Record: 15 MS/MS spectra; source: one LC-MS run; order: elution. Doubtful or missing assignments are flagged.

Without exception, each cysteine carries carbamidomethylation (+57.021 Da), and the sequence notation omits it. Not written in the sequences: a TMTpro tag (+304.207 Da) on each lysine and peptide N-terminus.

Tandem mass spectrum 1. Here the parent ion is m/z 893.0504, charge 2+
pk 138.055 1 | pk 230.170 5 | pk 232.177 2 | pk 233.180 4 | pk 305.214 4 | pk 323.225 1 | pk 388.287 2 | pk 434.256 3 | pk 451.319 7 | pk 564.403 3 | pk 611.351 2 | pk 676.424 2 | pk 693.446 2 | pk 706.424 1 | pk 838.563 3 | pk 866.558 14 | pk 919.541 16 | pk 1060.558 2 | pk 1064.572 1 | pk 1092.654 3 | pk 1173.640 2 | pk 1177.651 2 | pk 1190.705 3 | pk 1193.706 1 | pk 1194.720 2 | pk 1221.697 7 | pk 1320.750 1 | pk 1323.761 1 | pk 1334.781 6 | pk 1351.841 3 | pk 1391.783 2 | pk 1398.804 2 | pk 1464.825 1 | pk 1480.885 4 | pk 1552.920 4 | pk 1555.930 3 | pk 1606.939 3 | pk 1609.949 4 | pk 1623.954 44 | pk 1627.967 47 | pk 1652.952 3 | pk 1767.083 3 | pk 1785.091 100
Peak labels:
305.214  cleaved tag
434.256  b1
451.319  y1
564.403  y2
611.351  b5^2
676.424  y6^2
693.446  y3
838.563  a2
866.558  b2
919.541  y5
1092.654  b4
1193.706  a5
1221.697  b5
1334.781  b6
1351.841  y6
1785.091  prec
Peptide: EKPEEIK
ID confidence: near certain
Species: Rattus norvegicus

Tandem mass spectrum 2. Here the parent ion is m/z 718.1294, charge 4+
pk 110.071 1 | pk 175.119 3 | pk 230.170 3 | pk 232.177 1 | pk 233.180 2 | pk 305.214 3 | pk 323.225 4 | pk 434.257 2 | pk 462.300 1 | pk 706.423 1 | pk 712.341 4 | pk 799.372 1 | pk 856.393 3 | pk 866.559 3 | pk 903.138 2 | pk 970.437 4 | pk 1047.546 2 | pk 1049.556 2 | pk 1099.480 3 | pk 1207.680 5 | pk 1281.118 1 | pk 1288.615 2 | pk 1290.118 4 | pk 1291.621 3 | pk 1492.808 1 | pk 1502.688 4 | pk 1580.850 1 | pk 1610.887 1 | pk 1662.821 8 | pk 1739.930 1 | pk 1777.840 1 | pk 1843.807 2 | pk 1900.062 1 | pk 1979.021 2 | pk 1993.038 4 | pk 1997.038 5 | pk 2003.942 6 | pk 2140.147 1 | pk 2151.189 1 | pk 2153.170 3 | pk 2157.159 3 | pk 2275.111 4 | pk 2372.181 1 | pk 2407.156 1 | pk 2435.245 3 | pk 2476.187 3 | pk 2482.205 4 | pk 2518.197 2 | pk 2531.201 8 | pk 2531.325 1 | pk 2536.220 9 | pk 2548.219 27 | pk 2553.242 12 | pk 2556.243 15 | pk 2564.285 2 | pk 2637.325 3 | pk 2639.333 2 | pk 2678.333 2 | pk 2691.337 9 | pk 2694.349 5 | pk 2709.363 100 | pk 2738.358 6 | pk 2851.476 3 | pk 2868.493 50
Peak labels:
175.119  y1
305.214  cleaved tag
434.257  b1
712.341  y5
799.372  y6
856.393  y7
866.559  b2
970.437  y8
1099.480  y9
1207.680  b5
1662.821  y11
1777.840  y12
1900.062  b8
2003.942  y14
2140.147  b11-H2O
2678.333  b15-NH3
Peptide: EKPEDMKENGSPYNYR
ID confidence: very likely

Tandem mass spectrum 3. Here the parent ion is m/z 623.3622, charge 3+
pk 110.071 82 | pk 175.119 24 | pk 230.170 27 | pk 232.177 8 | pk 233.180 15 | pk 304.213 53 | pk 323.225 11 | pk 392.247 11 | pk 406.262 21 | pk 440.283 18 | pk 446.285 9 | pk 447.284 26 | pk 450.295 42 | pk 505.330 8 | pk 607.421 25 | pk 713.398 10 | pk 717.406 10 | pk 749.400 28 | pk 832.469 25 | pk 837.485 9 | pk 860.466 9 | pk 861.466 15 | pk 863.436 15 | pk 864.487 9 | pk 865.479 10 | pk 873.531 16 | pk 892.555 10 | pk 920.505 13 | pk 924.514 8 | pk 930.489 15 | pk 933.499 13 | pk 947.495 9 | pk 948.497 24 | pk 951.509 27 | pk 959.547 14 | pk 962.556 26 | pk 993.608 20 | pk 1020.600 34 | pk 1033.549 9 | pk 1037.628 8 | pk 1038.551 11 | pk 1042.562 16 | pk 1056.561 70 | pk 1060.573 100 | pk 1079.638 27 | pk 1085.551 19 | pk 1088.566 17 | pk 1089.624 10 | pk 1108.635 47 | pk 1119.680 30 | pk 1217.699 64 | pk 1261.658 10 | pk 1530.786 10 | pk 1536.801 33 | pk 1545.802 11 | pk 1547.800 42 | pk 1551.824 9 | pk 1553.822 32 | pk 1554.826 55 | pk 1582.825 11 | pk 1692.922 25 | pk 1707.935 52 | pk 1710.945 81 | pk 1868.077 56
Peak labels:
304.213  y2^2
392.247  b1
505.330  b2
607.421  y2
920.505  y5-NH3
1261.658  b9
1868.077  prec
Peptide: SLEPSLDNTRK
ID confidence: very likely
Species: Rattus norvegicus

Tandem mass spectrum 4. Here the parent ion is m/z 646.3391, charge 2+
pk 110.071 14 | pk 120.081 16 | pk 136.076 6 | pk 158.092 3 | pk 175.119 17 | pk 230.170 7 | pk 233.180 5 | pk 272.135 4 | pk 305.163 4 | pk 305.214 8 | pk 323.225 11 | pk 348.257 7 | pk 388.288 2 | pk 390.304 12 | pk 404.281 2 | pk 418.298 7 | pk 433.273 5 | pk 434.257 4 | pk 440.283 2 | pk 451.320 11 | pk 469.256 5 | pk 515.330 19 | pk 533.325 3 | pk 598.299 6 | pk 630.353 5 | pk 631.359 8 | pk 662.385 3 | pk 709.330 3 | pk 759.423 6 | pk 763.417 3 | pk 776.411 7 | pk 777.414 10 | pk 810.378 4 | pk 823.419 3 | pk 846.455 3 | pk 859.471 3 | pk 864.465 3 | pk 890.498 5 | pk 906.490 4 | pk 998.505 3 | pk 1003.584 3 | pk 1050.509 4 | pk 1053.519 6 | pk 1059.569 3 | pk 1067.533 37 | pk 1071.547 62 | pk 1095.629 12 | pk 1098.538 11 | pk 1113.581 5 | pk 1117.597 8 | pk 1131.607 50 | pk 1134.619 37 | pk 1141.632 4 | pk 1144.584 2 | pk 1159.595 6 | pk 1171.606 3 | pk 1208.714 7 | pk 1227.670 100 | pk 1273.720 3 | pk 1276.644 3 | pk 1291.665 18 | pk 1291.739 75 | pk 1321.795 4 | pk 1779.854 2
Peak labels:
120.081  imm. F
158.092  y1-NH3
175.119  y1
305.163  y2-NH3
305.214  cleaved tag
390.304  a1
418.298  b1
469.256  y3
598.299  y4
709.330  y5-H2O
759.423  b4-CH4SO
810.378  y6-CH4SO
823.419  b4
906.490  b5-CH4SO
1291.665  prec
Peptide: IM[+15.9949]EEFFR
ID confidence: toss-up
Close rivals: LM[+15.9949]EEFFR (toss-up)
Mass alone cannot separate the I and L versions.

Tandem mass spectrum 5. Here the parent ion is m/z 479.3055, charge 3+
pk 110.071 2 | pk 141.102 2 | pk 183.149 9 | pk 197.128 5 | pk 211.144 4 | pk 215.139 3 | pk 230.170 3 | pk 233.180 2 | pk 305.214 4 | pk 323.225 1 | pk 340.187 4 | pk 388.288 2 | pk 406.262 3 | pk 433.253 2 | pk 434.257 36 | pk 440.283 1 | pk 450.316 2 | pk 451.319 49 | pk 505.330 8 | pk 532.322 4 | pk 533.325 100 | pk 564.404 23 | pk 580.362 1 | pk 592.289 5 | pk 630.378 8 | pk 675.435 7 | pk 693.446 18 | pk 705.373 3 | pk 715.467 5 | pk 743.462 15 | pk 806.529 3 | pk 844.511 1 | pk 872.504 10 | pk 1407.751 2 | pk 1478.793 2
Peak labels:
183.149  int PI-CO
197.128  int VP
211.144  int PI
305.214  cleaved tag
340.187  int PIE
406.262  a1
434.257  b1
451.319  y1
505.330  a2
533.325  b2
564.404  y2
630.378  b3
675.435  y3-H2O
693.446  y3
715.467  a4
743.462  b4
806.529  y4
844.511  a5
872.504  b5
Peptide: EVPIEIK
ID confidence: near certain
Species: Rattus norvegicus

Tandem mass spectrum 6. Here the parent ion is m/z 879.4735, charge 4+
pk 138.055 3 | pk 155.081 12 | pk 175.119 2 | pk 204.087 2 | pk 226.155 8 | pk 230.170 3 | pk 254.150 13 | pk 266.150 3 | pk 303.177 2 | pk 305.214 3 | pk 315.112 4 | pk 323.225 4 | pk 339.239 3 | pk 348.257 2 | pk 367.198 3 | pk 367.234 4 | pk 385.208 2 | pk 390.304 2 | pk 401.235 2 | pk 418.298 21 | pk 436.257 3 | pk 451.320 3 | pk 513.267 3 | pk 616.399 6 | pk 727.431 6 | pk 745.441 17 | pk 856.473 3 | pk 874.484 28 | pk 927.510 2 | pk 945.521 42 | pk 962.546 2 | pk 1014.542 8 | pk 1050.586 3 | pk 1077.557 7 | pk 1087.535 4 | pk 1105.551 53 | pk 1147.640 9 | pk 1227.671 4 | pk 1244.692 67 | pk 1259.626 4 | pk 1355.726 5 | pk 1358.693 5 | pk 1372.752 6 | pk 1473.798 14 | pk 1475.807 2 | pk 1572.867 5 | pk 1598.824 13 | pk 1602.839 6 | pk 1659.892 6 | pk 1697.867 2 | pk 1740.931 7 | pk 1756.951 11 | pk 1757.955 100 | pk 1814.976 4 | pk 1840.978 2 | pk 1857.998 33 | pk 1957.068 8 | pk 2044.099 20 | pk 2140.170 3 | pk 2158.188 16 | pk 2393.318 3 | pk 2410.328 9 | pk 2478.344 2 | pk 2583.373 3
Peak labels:
155.081  int PG
175.119  y1
254.150  int PGV
303.177  y2
305.214  cleaved tag
315.112  int CPG
367.234  int PGVL
385.208  int SVTP
390.304  a1
418.298  b1
513.267  int PSVTQ
616.399  b3
727.431  b4-H2O
745.441  b4
856.473  b5-H2O
874.484  b5
927.510  b6-H2O
945.521  b6
1050.586  y6
1077.557  a7
1087.535  b7-H2O
1105.551  b7
1147.640  y7
1227.671  y8-NH3
1244.692  y8
1259.626  b9
1355.726  y9-NH3
1358.693  b10
1372.752  y9
1473.798  y10
1572.867  y11
1659.892  y12
1740.931  b14-H2O
1756.951  y13
1840.978  y14-NH3
1857.998  y14
1957.068  y15
2044.099  y16
2140.170  y17-NH3
2393.318  y20-NH3
2410.328  y20
Peptide: LPTEEACPGVLSVTPSVTQPPGKEEQR
ID confidence: near certain
Species: Rattus norvegicus

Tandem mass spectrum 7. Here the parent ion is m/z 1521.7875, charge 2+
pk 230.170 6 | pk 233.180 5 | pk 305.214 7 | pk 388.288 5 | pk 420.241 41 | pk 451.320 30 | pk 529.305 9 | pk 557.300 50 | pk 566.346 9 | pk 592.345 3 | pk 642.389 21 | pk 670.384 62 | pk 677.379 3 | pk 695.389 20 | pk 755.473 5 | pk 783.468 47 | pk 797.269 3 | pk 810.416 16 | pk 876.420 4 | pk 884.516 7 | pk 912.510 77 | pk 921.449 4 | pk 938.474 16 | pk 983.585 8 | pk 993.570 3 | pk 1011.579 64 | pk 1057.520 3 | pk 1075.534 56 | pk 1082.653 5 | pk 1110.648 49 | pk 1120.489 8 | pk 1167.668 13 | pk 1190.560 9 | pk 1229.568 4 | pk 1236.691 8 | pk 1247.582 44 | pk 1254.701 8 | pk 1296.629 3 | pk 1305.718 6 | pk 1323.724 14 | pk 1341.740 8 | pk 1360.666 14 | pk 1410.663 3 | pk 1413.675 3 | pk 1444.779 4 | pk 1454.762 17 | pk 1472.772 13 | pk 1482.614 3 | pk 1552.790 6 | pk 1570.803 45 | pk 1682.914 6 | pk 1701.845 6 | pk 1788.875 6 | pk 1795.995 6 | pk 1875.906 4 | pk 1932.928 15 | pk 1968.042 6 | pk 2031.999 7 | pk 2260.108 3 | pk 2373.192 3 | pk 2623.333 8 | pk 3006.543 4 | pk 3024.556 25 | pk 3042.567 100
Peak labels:
305.214  cleaved tag
420.241  b1
451.320  y1
529.305  a2
557.300  b2
566.346  y2
642.389  a3
670.384  b3
677.379  y3-H2O
695.389  y3
755.473  a4
783.468  b4
810.416  y4
884.516  a5
912.510  b5
921.449  y5-NH3
938.474  y5
983.585  a6
993.570  b6-H2O
1011.579  b6
1057.520  y6-H2O
1075.534  y6
1082.653  a7
1110.648  b7
1167.668  b8
1190.560  y7
1229.568  y8-H2O
1236.691  b9-H2O
1247.582  y8
1254.701  b9
1296.629  b21^2
1323.724  b10-H2O
1341.740  b10
1360.666  y9
1444.779  a11
1454.762  b11-H2O
1472.772  b11
1552.790  y11-H2O
1570.803  y11
1682.914  b13
1701.845  y12
1788.875  y13
1795.995  b14
1875.906  y14
1932.928  y15
1968.042  b16
2031.999  y16
2260.108  y18
2373.192  y19
2623.333  y21
3042.567  prec
Peptide: DHIIEVVGSSMPLIGDHQDEDK
ID confidence: near certain
Species: Rattus norvegicus

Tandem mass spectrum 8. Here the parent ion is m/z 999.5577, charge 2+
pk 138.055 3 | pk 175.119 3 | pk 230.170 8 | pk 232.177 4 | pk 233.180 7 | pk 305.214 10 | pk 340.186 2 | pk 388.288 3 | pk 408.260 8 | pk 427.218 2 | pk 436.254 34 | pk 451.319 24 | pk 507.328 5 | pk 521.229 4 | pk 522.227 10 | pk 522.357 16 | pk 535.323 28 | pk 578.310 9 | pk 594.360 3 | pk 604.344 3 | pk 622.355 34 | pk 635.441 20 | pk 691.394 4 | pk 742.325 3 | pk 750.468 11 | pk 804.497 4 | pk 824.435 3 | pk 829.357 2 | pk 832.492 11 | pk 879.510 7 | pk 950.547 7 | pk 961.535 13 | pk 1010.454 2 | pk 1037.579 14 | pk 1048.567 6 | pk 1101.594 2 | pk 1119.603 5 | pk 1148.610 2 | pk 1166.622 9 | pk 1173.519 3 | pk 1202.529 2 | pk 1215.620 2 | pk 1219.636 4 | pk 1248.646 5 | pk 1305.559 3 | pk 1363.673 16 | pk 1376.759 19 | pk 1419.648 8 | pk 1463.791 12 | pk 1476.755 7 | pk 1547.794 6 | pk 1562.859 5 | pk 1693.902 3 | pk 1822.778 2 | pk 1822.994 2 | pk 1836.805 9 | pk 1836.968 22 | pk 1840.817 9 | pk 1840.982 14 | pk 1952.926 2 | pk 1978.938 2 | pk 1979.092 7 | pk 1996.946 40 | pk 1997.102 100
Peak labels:
305.214  cleaved tag
340.186  int PIE
408.260  a1
427.218  int SPIE
436.254  b1
451.319  y1
507.328  a2
522.357  y2
535.323  b2
594.360  a3
604.344  b3-H2O
622.355  b3
635.441  y3
750.468  y4
804.497  a5
832.492  b5
879.510  y5
950.547  y6
961.535  b6
1037.579  y7
1048.567  b7
1101.594  b8-H2O
1119.603  b8
1148.610  y8-H2O
1166.622  y8
1248.646  b9
1363.673  b10
1376.759  y10
1463.791  y11
1476.755  b11
1547.794  b12
1562.859  y12
Peptide: MVSPIESAEDLAK
ID confidence: near certain

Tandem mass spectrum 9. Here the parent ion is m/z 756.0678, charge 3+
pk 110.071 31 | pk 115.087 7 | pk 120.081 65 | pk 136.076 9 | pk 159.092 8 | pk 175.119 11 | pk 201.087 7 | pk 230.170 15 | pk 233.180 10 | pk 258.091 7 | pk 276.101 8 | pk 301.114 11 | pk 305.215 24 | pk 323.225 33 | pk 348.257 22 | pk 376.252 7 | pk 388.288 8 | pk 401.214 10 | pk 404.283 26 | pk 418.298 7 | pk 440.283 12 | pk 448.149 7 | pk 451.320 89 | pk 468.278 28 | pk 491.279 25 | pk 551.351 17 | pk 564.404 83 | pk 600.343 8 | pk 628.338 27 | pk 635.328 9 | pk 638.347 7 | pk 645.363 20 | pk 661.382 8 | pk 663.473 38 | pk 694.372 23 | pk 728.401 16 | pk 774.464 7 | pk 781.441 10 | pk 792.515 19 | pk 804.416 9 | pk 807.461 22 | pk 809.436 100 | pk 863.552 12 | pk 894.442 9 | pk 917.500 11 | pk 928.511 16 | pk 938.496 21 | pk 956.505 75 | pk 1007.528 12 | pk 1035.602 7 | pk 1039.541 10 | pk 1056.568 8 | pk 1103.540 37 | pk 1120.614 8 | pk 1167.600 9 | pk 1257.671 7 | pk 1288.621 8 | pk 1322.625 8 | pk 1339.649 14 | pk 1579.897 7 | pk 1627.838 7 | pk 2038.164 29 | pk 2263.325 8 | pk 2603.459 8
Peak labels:
120.081  imm. F
201.087  int AE
276.101  int M[+15.9949]Q
301.114  int QGD
305.215  cleaved tag
404.283  b1
448.149  int M[+15.9949]QGD
451.320  y1
551.351  b2
564.404  y2
663.473  y3
781.441  a4
792.515  y4
809.436  b4
863.552  y5
928.511  a5
938.496  b5-H2O
956.505  b5
1035.602  y7
1039.541  b6-CH4SO
1103.540  b6
1167.600  b7-CH4SO
1288.621  b8
1339.649  b9-CH4SO
Peptide: VFEEFM[+15.9949]QGDAEVLK
ID confidence: near certain
Species: Rattus norvegicus

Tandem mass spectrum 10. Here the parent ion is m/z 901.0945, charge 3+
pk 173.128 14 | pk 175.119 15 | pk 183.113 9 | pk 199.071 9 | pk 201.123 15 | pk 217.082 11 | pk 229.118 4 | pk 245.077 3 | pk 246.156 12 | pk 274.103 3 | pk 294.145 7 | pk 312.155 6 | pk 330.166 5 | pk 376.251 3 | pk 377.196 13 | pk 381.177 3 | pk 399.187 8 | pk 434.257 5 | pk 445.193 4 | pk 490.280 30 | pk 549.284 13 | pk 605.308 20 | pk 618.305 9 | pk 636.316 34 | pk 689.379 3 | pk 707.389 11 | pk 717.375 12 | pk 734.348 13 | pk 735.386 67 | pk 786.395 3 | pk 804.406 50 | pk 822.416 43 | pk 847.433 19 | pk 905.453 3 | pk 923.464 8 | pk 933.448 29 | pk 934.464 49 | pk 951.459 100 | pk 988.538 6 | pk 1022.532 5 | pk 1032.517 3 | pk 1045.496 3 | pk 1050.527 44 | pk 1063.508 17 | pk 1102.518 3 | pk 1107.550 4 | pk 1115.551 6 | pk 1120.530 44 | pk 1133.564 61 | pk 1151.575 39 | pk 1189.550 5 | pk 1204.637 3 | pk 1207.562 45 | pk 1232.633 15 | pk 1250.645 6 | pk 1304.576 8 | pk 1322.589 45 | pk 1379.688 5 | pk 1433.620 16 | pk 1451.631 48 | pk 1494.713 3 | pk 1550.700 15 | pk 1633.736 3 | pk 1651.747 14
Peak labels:
173.128  int VT-CO
175.119  y1
183.113  int VT-H2O
199.071  int SE-H2O
201.123  int VT
217.082  int SE
229.118  int EV
245.077  int ED
246.156  y2
274.103  int SGE
312.155  int EVT-H2O
330.166  int EVT
377.196  y3
434.257  b1
445.193  int TVED
490.280  y4
549.284  b2
605.308  y5
618.305  b3-H2O
636.316  b3
707.389  a4
717.375  b4-H2O
734.348  y6
735.386  b4
804.406  b5-H2O
822.416  b5
847.433  y7
923.464  a6
933.448  b6-H2O
934.464  y8
951.459  b6
1022.532  a7
1032.517  b7-H2O
1045.496  y9-H2O
1050.527  b7
1063.508  y9
1102.518  y10-H2O
1120.530  y10
1133.564  b8-H2O
1151.575  b8
1189.550  y11-H2O
1207.562  y11
1232.633  b9-H2O
1250.645  b9
1304.576  y12-H2O
1322.589  y12
1379.688  b10
1433.620  y13-H2O
1451.631  y13
1494.713  b11
1550.700  y14
1633.736  y15-H2O
1651.747  y15
Peptide: EDSVSEVTVEDSGESLEDLMAR
ID confidence: near certain

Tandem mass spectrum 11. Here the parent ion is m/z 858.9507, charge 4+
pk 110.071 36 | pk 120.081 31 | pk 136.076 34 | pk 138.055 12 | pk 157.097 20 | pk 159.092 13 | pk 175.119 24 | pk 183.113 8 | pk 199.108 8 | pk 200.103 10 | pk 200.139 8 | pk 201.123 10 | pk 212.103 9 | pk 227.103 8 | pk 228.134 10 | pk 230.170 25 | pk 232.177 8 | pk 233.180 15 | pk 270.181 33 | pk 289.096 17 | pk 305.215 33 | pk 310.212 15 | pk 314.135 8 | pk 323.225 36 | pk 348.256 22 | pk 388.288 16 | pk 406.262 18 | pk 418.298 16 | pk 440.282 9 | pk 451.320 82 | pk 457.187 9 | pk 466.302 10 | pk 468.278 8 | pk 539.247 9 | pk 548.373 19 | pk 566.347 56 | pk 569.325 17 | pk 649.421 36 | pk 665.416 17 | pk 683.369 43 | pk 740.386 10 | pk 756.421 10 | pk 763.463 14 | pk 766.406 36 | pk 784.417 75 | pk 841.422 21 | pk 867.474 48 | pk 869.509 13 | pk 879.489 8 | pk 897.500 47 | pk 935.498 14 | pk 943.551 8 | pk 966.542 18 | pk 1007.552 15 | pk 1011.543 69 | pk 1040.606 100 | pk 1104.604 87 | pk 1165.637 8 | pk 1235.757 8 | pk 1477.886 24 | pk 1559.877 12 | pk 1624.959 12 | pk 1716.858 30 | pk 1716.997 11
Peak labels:
136.076  imm. Y
305.215  cleaved tag
314.135  int PTD
406.262  b1
451.320  y1
566.347  y2
569.325  b2
665.416  y3
683.369  b3
756.421  a4
766.406  b4-H2O
784.417  b4
867.474  y5
869.509  a5
879.489  b5-H2O
897.500  b5
966.542  y6
1011.543  b6
1165.637  y8
Peptide: TYNTINPTDGSVICQVSLAQVSDVDK
ID confidence: very likely
Species: Rattus norvegicus

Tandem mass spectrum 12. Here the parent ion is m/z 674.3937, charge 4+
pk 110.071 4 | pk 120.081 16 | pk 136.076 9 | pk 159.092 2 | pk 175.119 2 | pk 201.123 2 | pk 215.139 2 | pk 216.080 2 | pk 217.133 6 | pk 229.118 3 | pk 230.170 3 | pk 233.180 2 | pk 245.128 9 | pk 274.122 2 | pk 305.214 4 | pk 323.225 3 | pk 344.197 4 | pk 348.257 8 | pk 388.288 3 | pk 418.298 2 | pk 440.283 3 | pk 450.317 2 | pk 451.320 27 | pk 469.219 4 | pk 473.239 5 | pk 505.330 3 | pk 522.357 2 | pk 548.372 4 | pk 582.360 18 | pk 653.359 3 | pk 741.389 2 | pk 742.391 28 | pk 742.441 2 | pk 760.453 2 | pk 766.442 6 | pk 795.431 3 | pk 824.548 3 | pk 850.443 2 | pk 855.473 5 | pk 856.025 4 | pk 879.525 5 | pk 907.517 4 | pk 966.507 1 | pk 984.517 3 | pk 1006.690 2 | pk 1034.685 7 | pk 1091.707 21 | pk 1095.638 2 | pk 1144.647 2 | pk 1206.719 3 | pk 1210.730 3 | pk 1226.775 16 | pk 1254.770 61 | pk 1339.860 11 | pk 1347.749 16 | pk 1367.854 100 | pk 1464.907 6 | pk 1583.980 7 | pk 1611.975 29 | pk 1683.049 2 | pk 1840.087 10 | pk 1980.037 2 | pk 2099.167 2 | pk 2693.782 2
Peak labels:
120.081  imm. F
136.076  imm. Y
201.123  int VE-CO
217.133  int PF-CO
229.118  int VE
245.128  int PF
274.122  int IC
305.214  cleaved tag
344.197  int PFV
451.320  y1
473.239  int PFVE
582.360  y2
742.391  y3
824.548  b2
855.473  y4
856.025  b10^2
966.507  y5-H2O
984.517  y5
1006.690  a4
1034.685  b4
1091.707  b5
1226.775  a6
1254.770  b6
1339.860  a7
1367.854  b7
1464.907  b8
1583.980  a9
1611.975  b9
1840.087  b11
Peptide: KSPIGYLPFVEICMK
ID confidence: near certain
Species: Rattus norvegicus

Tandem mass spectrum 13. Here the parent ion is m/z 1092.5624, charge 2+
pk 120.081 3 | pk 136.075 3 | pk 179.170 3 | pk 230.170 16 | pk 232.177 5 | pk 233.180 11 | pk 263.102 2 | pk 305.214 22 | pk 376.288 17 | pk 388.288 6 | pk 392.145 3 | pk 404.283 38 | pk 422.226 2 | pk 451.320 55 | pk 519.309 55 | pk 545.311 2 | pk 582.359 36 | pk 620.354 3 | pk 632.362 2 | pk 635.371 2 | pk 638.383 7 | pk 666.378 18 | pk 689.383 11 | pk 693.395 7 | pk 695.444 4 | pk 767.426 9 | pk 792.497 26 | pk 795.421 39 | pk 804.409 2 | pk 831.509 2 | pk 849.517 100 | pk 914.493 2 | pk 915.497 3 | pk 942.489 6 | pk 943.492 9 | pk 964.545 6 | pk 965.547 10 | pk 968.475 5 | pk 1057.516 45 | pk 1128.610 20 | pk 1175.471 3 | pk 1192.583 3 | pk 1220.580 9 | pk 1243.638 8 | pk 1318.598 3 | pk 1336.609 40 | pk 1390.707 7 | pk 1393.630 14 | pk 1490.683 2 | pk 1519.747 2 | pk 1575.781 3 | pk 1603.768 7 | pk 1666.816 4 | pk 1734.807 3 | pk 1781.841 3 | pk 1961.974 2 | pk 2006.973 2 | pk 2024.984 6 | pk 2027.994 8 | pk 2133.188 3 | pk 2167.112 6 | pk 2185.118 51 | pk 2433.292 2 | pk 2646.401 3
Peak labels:
120.081  imm. F
136.075  imm. Y
263.102  int DF
305.214  cleaved tag
376.288  a1
392.145  int DFE
404.283  b1
451.320  y1
519.309  b2
582.359  y2
638.383  a3
666.378  b3
695.444  y3
767.426  a4
792.497  y4
795.421  b4
849.517  y5
914.493  a5
942.489  b5
964.545  y6
1057.516  b6
1192.583  a7
1220.580  b7
Peptide: VDFEFDYDGPLMK
ID confidence: near certain
Species: Rattus norvegicus

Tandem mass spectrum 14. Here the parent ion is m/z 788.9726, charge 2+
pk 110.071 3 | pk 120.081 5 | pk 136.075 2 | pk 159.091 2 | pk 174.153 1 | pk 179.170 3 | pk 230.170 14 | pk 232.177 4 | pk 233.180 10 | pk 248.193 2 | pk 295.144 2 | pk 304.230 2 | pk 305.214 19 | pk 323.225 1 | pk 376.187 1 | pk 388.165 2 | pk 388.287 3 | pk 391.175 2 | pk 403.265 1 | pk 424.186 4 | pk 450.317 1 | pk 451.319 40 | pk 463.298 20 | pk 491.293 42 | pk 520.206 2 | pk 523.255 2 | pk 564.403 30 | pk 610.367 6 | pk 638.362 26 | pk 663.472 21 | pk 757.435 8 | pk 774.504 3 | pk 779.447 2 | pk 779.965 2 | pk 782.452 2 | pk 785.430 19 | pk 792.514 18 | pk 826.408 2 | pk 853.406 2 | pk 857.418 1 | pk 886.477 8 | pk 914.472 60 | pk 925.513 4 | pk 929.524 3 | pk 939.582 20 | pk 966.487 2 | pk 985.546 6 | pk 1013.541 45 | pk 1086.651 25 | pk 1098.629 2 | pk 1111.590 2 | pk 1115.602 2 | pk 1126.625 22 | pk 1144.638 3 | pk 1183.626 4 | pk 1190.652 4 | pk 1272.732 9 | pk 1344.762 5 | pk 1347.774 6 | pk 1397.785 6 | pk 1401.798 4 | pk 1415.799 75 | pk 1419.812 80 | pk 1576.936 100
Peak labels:
120.081  imm. F
159.091  imm. W
295.144  int FF
305.214  cleaved tag
376.187  int FEV
424.186  int FFE
451.319  y1
463.298  a1
491.293  b1
523.255  int FFEV
564.403  y2
610.367  a2
638.362  b2
663.472  y3
757.435  a3
774.504  y4-H2O
779.965  prec-H2O^2
785.430  b3
792.514  y4
886.477  a4
914.472  b4
939.582  y5
985.546  a5
1013.541  b5
1086.651  y6
1098.629  a6
1126.625  b6
1576.936  prec
Peptide: WFFEVLK
ID confidence: near certain

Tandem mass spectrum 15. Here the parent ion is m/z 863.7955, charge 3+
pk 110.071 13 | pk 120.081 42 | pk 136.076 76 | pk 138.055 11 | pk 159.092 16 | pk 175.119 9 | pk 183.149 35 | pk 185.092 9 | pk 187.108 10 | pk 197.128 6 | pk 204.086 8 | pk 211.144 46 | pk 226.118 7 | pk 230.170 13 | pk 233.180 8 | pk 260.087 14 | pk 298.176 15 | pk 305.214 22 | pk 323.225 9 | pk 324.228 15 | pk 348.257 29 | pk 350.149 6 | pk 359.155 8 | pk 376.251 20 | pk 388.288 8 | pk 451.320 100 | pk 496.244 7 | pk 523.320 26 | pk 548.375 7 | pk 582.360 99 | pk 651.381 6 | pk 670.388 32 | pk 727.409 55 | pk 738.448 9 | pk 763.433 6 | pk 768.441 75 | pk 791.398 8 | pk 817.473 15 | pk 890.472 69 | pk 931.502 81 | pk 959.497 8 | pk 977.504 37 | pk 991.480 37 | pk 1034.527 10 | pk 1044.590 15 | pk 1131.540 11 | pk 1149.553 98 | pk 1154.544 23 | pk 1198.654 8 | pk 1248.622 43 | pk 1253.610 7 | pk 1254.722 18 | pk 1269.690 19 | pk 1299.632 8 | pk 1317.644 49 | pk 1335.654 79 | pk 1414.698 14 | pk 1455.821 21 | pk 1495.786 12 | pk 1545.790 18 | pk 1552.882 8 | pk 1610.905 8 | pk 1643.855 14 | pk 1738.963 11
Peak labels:
120.081  imm. F
136.076  imm. Y
159.092  imm. W
183.149  int PL-CO
185.092  int SP
187.108  int VS
211.144  int PL
260.087  int SGD
298.176  int SPL
305.214  cleaved tag
324.228  int PLI
348.257  a1
350.149  int YW
359.155  int SGDV
376.251  b1
451.320  y1
523.320  b2
582.360  y2
670.388  b3
727.409  b4
768.441  y3
890.472  b5
931.502  y4
959.497  b6-H2O
977.504  b6
1034.527  b7
1044.590  y5
1131.540  b8-H2O
1149.553  b8
1248.622  b9
1254.722  y7
1317.644  b10-H2O
1335.654  b10
1414.698  b11-H2O
1545.790  b12
Peptide: AFFGYSGDVSPLIYWMK
ID confidence: near certain
Species: Rattus norvegicus

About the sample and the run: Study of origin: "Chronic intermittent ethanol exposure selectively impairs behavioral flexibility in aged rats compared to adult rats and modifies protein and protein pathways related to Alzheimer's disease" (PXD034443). The sample was prepared from Rattus norvegicus. The sample: material: hippocampus; time: aged (70 weeks old at start); tmt mix: ethanol gavage and water gavage rats; fraction: 24. Proteins were digested with trypsin. Note that the instrument was Q Exactive HF.